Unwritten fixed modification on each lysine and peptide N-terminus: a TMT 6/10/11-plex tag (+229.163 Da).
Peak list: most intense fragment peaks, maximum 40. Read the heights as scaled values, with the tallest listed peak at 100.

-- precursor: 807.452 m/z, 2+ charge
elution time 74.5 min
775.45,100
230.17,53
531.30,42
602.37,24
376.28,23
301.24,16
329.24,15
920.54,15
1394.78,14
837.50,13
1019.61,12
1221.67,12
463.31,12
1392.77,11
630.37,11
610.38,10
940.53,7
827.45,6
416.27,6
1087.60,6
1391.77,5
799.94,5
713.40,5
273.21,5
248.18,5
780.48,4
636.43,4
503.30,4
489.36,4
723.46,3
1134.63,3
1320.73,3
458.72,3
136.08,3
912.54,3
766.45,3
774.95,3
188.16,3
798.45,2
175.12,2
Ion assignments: 376.28 (y1 +K), 463.31 (y2 +S), 610.38 (y3 +F), 723.46 (y4 +L), 780.48 (y5 +G), 837.50 (y6 +G), 329.24 (b1 +V), 416.27 (b2 +S), 531.30 (b3 +D), 630.37 (b4 +V), 920.54 (y7-CH4SO), 1019.61 (y8-CH4SO), 1134.63 (y9-CH4SO), 1221.67 (y10-CH4SO), 713.40 (b5-CH4SO), 827.45 (b7-CH4SO), 940.53 (b8-CH4SO), 1087.60 (b9-CH4SO), 301.24 (a1), 503.30 (a3), 602.37 (a4), 775.45 (precursor-CH4SO++), 798.45 (precursor-H2O++), 230.17 (intact tag)
First choice: VSDVM[+15.9949]GGLFSK (firm)
Mods: oxidation on M5
Calculated monoisotopic mass: 1612.8900 Da
Intensity explained: 85%

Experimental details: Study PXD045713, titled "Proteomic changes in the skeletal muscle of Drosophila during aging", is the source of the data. Sample from Drosophila melanogaster. Recorded for this sample: run type: fraction series; strain: w1118; material: thorax (skeletal muscle), male; mixed conditions: age 1 week and 8 weeks; fraction: 12. enzyme=trypsin. The spectra come from Orbitrap Fusion, and fragmentation was by HCD.